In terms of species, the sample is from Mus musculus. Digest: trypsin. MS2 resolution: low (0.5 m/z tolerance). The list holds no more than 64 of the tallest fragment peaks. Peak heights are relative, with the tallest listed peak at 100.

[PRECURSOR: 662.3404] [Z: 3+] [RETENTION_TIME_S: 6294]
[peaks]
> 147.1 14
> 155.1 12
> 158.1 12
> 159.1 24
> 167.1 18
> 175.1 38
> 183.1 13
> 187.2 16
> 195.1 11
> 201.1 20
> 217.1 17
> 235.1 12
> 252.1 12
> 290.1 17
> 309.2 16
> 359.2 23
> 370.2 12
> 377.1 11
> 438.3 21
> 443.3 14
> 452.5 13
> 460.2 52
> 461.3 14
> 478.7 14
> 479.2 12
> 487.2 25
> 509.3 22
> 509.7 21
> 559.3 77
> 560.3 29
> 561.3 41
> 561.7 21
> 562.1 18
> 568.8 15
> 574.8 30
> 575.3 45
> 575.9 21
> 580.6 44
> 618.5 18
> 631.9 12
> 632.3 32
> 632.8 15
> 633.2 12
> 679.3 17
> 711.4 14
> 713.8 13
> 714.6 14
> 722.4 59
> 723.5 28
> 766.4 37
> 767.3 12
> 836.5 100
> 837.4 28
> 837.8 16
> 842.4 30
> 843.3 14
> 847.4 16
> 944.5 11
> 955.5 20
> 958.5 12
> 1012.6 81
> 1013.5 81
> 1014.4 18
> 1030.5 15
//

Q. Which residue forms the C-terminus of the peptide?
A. Arginine (R).

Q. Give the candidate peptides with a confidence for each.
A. MDYRLYLGHNYVTAIR
Est. probability: 99%

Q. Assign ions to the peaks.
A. y1-NH3 = 158.1; y1 = 175.1; y3 = 359.2; y4-NH3 = 443.3; y4 = 460.2; y4 isotope = 461.3; y8 2+ = 487.2; y5 = 559.3; y5 isotope = 560.3; b9 2+ = 575.3; y14 3+ = 580.6; b10 2+ = 632.3; b5 = 679.3; b11 2+ = 713.8; y6 = 722.4; y6 isotope = 723.5; y7 = 836.5; y7 isotope = 837.4; b6 = 842.4; b6 isotope = 843.3; b7 = 955.5; b8 = 1012.6; y9 = 1030.5

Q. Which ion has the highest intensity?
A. mz=836.5; ion=y7; description=the last 7 residues (NYVTAIR), charge 1+

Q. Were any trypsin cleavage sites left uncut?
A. The number of missed sites is 1: after R4.

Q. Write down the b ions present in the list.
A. b5, b6, b7, b8, b9, b10 and b11.

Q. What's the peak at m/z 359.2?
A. Ion: y3. m/z: 359.2. Corresponds to the last 3 residues (AIR), charge 1+.